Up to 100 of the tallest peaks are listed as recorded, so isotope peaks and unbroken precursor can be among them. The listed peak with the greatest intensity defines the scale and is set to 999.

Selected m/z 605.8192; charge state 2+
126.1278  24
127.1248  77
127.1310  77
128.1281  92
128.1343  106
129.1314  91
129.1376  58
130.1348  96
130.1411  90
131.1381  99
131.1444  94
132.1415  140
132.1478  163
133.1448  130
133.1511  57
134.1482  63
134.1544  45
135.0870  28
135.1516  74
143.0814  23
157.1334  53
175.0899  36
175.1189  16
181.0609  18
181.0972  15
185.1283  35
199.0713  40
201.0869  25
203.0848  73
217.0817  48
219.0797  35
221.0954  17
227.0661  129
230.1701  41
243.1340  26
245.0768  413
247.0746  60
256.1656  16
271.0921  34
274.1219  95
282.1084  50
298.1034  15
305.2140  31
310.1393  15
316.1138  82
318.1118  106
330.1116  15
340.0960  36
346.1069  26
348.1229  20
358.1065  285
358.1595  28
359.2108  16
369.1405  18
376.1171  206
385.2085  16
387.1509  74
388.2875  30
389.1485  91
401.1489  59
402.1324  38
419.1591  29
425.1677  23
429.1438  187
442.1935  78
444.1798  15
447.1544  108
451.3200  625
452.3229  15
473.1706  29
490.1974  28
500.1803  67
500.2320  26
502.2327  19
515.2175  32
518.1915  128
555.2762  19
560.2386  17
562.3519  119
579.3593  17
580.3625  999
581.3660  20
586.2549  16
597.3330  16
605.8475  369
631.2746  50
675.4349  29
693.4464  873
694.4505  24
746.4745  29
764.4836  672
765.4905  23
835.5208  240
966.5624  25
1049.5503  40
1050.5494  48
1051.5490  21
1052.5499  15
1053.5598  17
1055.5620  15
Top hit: EDMAALEK[+304.2071]
Confidence: 0.99
Modifications: a TMTpro tag on K8; Precursor error: +0.2 ppm; Explained intensity: 83%; Neutral mass: 1209.624 Da
Assigned peaks: 580.3625 y(2); 693.4464 y(3); 764.4836 y(4); 451.3200 y(1); 245.0768 b(2); 358.1065 b(3)-H2O; 835.5208 y(5); 376.1171 b(3); 429.1438 b(4)-H2O; 132.1478 tag reporter; 132.1415 tag reporter; 133.1448 tag reporter; 227.0661 b(2)-H2O; 518.1915 b(5); 562.3519 y(2)-H2O; 447.1544 b(4); 128.1343 tag reporter; 318.1118 DMA internal; 131.1381 tag reporter; 130.1348 tag reporter; 274.1219 MAA internal; 131.1444 tag reporter; 128.1281 tag reporter; 129.1314 tag reporter; 389.1485 DMAA internal; 130.1411 tag reporter; 127.1310 tag reporter; 127.1248 tag reporter; 135.1516 tag reporter; 203.0848 MA internal; 500.1803 b(5)-H2O; 134.1482 tag reporter; 247.0746 DM internal; 129.1376 tag reporter; 133.1511 tag reporter; 157.1334 AL-CO internal; 631.2746 b(6); 217.0817 a(2); 134.1544 tag reporter; 175.0899 MA-CO internal; 219.0797 DM-CO internal; 185.1283 AL internal; 305.2140 cleaved tag; 419.1591 a(4); 675.4349 y(3)-H2O; 746.4745 y(4)-H2O; 490.1974 a(5); 243.1340 LE internal; 966.5624 y(6); 694.4505 y(3) isotope; 126.1278 tag reporter; 765.4905 y(4) isotope; 143.0814 AA internal; 348.1229 a(3); 581.3660 y(2) isotope; 256.1656 AAL internal; 385.2085 AALE internal; 452.3229 y(1) isotope

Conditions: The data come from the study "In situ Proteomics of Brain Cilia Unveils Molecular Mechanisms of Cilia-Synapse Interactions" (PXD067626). Source species: Mus musculus. Protease used: trypsin. The peptide ions were fragmented by HCD.